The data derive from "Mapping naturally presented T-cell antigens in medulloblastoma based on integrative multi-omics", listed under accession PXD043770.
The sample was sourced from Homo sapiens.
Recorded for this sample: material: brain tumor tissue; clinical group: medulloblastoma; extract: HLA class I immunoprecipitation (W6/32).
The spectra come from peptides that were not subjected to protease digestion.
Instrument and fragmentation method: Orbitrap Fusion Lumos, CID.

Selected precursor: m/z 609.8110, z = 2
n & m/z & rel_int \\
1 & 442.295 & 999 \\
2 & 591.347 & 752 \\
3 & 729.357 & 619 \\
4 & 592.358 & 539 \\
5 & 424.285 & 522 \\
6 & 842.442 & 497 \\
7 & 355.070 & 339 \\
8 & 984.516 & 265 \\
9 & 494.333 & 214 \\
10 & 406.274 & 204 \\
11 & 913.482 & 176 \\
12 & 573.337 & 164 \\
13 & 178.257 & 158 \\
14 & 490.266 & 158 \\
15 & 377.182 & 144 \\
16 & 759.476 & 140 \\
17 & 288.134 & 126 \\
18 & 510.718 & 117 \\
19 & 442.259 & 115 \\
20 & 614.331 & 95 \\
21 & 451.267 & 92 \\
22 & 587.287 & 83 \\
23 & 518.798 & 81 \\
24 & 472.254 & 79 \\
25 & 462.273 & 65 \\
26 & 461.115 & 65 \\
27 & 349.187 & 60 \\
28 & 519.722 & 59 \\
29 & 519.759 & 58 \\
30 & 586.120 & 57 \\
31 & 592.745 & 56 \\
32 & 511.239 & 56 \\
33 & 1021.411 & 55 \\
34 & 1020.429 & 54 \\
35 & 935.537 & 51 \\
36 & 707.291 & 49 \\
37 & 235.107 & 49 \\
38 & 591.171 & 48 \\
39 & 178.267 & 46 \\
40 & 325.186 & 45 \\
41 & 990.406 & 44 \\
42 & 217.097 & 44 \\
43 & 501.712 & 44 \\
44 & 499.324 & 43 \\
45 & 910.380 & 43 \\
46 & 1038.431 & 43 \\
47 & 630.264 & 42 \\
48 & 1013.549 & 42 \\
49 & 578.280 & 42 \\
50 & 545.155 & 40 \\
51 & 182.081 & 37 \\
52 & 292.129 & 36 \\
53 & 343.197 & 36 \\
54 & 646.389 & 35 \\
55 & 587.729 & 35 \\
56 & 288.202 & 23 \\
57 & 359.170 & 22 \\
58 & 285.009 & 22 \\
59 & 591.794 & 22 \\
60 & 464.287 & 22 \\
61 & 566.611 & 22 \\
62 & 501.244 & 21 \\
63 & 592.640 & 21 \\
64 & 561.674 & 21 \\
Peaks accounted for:
288.20: y2+
451.27: y3+
614.33: y4+
729.36: y5+
842.44: y6+
913.48: y7+
984.52: y8+
235.11: b2+
377.18: b4+
490.27: b5+
217.10: b2-H2O+
288.13: b3-H2O+
359.17: b4-H2O+
472.25: b5-H2O+
587.29: b6-H2O+
349.19: a4+
462.27: a5+
343.20: int SAAI
Putative peptide: FSAAIDYYLR (confidence 99%)
Modifications: none
Formula: C58H83N13O16
Error: -0.5 ppm
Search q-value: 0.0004
Observed mass: 1217.607 Da
Residues whose order the peaks leave open: F1-S2, L9-R10